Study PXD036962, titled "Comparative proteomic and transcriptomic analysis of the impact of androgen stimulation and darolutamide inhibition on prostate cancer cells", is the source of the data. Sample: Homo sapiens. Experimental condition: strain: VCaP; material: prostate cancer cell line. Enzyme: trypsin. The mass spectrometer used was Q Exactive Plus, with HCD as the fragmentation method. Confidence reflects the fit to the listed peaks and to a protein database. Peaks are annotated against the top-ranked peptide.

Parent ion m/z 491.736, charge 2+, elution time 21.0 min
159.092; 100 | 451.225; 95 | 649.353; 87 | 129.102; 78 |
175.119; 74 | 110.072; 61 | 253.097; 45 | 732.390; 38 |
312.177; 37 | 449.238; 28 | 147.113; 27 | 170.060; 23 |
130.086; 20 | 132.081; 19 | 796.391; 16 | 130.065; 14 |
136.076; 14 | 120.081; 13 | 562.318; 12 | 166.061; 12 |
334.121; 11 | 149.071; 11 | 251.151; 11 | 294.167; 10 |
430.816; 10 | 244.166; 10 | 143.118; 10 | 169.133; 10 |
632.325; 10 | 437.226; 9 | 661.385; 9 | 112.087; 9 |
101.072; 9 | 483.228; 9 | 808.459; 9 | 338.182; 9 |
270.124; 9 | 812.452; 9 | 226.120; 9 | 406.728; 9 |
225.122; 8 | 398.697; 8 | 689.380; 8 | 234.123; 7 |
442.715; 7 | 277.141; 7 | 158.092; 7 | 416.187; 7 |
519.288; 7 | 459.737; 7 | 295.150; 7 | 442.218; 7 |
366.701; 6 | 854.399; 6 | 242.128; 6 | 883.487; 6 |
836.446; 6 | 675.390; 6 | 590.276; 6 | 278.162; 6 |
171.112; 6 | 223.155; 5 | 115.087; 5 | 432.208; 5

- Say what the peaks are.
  {"175.119": "y1 +R", "312.177": "y2 +H", "449.238": "y3 +H", "562.318": "y4 +L", "649.353": "y5 +S", "796.391": "y6 +M[Oxidation]", "398.697": "y6 2+", "334.121": "b2 +WM[Oxidation]", "158.092": "y1-NH3", "294.167": "y2-H2O", "295.150": "y2-NH3", "432.208": "y3-NH3", "632.325": "y5-NH3", "732.390": "y6-CH4SO", "366.701": "y6-CH4SO 2+", "270.124": "b2-CH4SO", "459.737": "parent-CH4SO 2+", "483.228": "parent-NH3 2+", "223.155": "LH-CO internal", "251.151": "LH internal", "338.182": "SLH internal", "110.072": "immonium H", "112.087": "immonium R-NH3", "159.092": "immonium W"}

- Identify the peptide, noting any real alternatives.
  WM[Oxidation]SLHHR
Confidence: 99%
Other candidates: none found